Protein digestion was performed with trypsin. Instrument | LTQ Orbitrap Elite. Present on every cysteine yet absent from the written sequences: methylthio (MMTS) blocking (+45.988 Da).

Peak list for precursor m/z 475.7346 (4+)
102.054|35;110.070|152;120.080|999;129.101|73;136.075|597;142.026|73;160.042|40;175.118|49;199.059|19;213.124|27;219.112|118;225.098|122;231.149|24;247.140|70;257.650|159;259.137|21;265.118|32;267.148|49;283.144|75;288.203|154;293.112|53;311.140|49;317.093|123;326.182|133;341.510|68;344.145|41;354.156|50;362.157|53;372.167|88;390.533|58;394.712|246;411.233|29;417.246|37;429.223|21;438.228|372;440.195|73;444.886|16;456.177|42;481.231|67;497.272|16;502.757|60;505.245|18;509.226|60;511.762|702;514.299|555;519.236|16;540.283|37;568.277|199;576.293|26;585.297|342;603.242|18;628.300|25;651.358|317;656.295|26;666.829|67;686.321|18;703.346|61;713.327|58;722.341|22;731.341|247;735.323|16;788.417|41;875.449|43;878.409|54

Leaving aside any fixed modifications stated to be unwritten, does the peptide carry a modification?
No.

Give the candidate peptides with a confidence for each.
#1 KFYEYFFSHHPELR	almost certain

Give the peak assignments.
y(1) (175.118); y(2) (288.203); y(3) (417.246); y(4) (514.299); y(4)++ (257.650); y(5) (651.358); y(5)++ (326.182); y(6) (788.417); y(6)++ (394.712); y(7) (875.449); y(7)++ (438.228); y(8)++ (511.762); y(8)+++ (341.510); y(9)++ (585.297); y(9)+++ (390.533); y(10)++ (666.829); y(10)+++ (444.886); b(4) (568.277); b(5) (731.341); b(6) (878.409); y(4)-NH3 (497.272); y(7)-H2O++ (429.223); y(8)-H2O++ (502.757); y(9)-H2O++ (576.293); y(11)-H2O++ (722.341); b(5)-H2O (713.327); a(4) (540.283); a(5) (703.346); internal SH (225.098); internal YE-CO (265.118); internal FY-CO (283.144); internal YE (293.112); internal FY (311.140); internal SHH-H2O (344.145); internal FSH-H2O (354.156); internal SHH (362.157); internal FSH (372.167); internal YEY (456.177); internal FSHH (509.226); internal FFSH (519.236); internal FYEY (603.242); immonium E (102.054); immonium H (110.070); immonium F (120.080); immonium Y (136.075)

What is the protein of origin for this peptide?
GLOBIN domain-containing protein (HPBE_LOCUS7986, A0A183FL83), residues 21 to 34.

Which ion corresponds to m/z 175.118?
It is y(1) at m/z 175.118: the last residue (R), charge 1+.

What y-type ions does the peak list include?
y1, y2, y3, y4, y5, y6, y7, y8, y9 and y10.